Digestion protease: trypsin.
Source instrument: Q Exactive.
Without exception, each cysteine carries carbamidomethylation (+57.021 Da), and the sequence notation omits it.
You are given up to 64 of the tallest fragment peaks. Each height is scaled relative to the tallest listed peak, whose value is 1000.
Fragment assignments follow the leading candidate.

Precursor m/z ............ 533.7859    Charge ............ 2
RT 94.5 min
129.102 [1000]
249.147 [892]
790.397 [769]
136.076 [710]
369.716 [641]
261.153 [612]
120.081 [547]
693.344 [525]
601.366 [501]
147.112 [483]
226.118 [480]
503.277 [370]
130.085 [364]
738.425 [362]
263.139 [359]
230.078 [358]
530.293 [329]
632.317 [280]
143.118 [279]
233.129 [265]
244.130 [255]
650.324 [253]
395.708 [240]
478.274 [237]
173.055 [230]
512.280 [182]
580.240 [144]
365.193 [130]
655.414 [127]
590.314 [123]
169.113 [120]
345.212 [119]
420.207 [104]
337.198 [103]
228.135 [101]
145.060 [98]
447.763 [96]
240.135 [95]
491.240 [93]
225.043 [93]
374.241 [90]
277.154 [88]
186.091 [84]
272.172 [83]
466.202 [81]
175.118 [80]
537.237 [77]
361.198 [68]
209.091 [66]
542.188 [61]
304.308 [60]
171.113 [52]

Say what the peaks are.
129.102 = y1-H2O; 130.085 = y1-NH3; 145.060 = a1; 147.112 = y1; 173.055 = b1; 228.135 = int(GGL); 230.078 = b2; 244.130 = y2-NH3; 261.153 = y2; 361.198 = y7-NH3^2+; 365.193 = int(HGGL); 369.716 = y7^2+; 374.241 = y3; 447.763 = y9^2+; 466.202 = b4; 580.240 = b6; 601.366 = y6; 693.344 = b7; 738.425 = y7

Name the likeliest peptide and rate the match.
- [Carbamyl]-EGVHGGLINK (confidence 90%)

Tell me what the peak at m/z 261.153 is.
The peak at m/z 261.153 is y2: the last 2 residues (NK), charge 1+.

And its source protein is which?
Profilin-1 (PFN1, P07737), residues 117 to 126.

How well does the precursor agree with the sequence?
m/z calculated: 533.7856. Resulting error: +0.5 ppm.